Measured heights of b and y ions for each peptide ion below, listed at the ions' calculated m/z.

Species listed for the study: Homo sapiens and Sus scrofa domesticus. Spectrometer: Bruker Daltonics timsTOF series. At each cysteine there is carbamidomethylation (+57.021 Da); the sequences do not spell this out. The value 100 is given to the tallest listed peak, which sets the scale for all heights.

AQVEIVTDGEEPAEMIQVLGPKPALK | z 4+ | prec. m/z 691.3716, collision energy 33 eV
525.837;100 y(10)++
796.466;100 y(15)++
647.899;97 y(12)++
428.287;93 y(4)
640.366;89 b(6)
741.414;76 b(7)
428.214;68 b(4)
860.987;59 y(16)++
710.456;54 y(7)
1050.667;45 y(10)
331.234;40 y(3)
541.298;21 b(5)

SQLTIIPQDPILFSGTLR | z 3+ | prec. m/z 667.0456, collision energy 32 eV
672.370;100 y(12)++
502.300;79 y(9)++
533.304;75 y(5)
906.541;67 y(8)
543.314;63 b(5)
793.457;54 y(7)
1003.594;54 y(9)
656.398;46 b(6)
881.509;44 b(8)
680.373;41 y(6)
728.912;38 y(13)++
996.536;8 b(9)
1610.879;8 b(15)

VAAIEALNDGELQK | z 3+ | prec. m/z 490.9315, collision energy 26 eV
484.277;100 b(5)
689.346;88 y(6)
574.320;69 y(5)
355.234;60 b(4)
388.255;49 y(3)
803.389;49 y(7)
517.298;46 y(4)
402.198;42 y(7)++
555.314;37 b(6)
668.398;33 b(7)
987.511;32 y(9)
1116.553;32 y(10)
1083.532;28 b(11)

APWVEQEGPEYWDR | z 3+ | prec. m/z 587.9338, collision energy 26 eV
476.225;100 y(3)
433.196;96 y(6)++
768.331;84 y(5)
639.289;72 y(4)
454.245;52 b(4)
865.384;52 y(6)
355.176;51 b(3)
461.706;50 y(7)++
711.346;39 b(6)
840.389;39 b(7)
1123.505;37 b(10)
922.405;32 y(7)
583.287;27 b(5)
897.410;21 b(8)
994.463;6 b(9)

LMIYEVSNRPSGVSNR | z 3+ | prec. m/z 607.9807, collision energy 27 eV
537.276;100 y(10)++
651.331;75 y(12)++
586.810;70 y(11)++
789.405;68 y(14)++
650.322;57 b(5)
732.863;36 y(13)++
358.216;35 b(3)
716.369;35 y(7)
854.925;30 y(15)++